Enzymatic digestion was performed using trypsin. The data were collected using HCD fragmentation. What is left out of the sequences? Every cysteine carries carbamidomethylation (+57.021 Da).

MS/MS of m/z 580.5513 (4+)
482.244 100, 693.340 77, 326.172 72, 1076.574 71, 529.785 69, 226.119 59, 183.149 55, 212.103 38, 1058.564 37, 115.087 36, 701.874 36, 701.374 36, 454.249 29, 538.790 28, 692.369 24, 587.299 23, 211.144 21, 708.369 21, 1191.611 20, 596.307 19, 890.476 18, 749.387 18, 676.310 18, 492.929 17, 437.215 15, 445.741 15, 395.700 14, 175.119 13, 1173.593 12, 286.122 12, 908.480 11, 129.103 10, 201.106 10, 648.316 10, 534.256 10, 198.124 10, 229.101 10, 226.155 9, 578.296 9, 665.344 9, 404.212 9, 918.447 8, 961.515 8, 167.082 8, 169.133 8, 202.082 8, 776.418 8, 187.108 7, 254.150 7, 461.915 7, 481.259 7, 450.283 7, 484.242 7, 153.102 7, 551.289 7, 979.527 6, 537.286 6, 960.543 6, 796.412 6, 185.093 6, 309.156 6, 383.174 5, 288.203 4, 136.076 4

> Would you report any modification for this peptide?
None to report.

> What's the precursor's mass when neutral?
The expression (m/z − 1.00728) × 4 evaluates to 2318.176 Da.

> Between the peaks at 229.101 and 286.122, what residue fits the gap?
With a residue mass of 57.021, glycine (G) matches the gap of 57.021.

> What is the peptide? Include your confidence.
PMGPVPNPQPIDPASLEEFKR, very high

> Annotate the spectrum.
ion	m/z
b5+	482.24
b7+	693.34
internal PID	326.17
y9+	1076.57
y9-H2O++	529.79
internal PQ	226.12
internal PI-CO	183.15
internal PN	212.10
y9-H2O+	1058.56
y12++ isotope	701.87
y12++	701.37
a5+	454.25
y9++	538.79
y12-H2O++	692.37
y10-H2O++	587.30
internal PI	211.14
y5+	708.37
y10+	1191.61
y10++	596.31
y7-H2O+	890.48
b7-NH3+	676.31
internal PNPQ	437.22
y7-H2O++	445.74
y1+	175.12
y10-H2O+	1173.59
b3+	286.12
y7+	908.48
a2+	201.11
internal EEFK	534.26
internal PQ-CO	198.12
b2+	229.10
a7+	665.34
b9+	918.45
y8-H2O+	961.52
internal GPV	254.15
y8-H2O++	481.26
y3+	450.28
y8+	979.53
internal PNP	309.16
b4+	383.17